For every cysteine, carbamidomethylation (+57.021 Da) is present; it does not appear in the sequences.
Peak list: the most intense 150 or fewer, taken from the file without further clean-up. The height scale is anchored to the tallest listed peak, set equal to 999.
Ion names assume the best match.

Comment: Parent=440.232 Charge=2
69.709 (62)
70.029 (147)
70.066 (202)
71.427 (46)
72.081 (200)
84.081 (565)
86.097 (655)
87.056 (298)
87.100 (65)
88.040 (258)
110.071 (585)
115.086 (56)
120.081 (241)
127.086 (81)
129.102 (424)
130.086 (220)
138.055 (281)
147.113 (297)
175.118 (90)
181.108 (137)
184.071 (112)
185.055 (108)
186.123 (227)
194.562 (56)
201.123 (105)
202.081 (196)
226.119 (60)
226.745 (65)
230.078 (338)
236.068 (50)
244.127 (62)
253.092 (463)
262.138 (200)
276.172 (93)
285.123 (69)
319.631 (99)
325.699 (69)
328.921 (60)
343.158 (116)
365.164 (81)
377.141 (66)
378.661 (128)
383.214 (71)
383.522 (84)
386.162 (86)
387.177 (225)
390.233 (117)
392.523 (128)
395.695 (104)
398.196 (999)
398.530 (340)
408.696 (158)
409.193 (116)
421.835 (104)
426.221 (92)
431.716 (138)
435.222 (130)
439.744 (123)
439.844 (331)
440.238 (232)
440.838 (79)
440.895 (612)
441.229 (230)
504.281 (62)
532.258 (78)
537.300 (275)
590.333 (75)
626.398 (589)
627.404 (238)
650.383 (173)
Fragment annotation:
147.113 y1
262.138 y2
390.233 y3
537.300 y4
650.383 y5
325.699 y5^2+
383.214 y6^2+
230.078 b2
343.158 b3
129.102 y1-18
130.086 y1-17
244.127 y2-18
87.056 a1
202.081 a2
431.716 parent-17^2+
504.281 DLFK internal
84.081 imm. K-17
86.097 imm. L/I
88.040 imm. D
120.081 imm. F
87.100 imm. L/I 13C
Proposed peptide: NDLFKDK
Match confidence: near certain
Other possibilities: none
Formula: C39H62N10O13
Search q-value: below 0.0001
Source protein: AppA (BATR1942_03325, A0ABM5LVI0)
Precursor neutral mass: 878.449 Da
Stretches of unproven order: none

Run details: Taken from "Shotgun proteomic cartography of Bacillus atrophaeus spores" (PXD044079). Species sampled: Bacillus atrophaeus ATCC 9372. Recorded for this sample: strain: ATCC 9372; material: spores; extract: SDS-PAGE single band, trypsin digest. The protease here was trypsin. The peptides were measured on Q Exactive HF.